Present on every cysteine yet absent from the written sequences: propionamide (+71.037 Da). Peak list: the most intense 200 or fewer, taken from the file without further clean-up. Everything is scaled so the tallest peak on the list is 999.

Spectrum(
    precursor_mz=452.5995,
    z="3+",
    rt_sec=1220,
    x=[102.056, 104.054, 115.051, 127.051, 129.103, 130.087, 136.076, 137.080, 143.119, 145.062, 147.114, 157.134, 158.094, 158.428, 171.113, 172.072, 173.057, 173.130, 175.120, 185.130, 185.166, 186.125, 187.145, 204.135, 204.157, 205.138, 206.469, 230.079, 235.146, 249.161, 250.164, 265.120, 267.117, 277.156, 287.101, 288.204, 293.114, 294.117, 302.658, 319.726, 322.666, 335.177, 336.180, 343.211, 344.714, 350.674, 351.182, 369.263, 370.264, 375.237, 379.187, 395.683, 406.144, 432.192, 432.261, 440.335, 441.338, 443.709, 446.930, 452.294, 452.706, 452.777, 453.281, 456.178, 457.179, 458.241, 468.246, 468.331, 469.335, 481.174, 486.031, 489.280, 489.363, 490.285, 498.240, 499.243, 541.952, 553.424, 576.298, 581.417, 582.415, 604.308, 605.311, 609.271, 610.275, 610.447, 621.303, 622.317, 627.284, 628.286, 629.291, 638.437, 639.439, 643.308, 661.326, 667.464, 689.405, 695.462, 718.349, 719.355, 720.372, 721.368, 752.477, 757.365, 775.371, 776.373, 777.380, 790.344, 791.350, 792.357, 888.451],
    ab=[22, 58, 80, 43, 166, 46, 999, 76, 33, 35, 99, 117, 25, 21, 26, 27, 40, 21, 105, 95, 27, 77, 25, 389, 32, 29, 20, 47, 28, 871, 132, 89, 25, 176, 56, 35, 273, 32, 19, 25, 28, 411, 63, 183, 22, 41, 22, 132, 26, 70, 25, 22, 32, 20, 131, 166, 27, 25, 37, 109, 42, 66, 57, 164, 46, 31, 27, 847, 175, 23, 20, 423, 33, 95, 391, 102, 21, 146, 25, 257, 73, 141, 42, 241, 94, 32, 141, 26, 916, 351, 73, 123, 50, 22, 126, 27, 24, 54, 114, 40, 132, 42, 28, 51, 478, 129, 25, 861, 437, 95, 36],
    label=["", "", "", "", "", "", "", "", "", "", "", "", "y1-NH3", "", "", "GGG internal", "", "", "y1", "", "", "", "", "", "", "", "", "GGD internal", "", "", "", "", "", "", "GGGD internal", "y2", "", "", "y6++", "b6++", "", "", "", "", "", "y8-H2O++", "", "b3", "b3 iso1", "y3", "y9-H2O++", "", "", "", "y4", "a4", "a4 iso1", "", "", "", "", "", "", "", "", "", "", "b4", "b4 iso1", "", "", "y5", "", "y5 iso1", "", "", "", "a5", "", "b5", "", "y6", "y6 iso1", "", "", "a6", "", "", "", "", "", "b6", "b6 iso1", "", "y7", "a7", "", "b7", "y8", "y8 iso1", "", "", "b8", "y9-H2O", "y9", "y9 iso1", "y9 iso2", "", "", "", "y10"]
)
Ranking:
- RVLVIGGGDGGSIR - near certain
Modifications: none
Elemental formula: C57H102N20O18
Monoisotopic mass: 1354.7681 Da
Precursor error: +6.3 ppm
Matched intensity: 31%
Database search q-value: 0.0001
Observed mass: 1354.777 Da

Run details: The biological material was derived from Desulfofundulus sp. TPOSR. Protein digestion was performed with trypsin. Measured on Orbitrap Exploris 480 (HCD).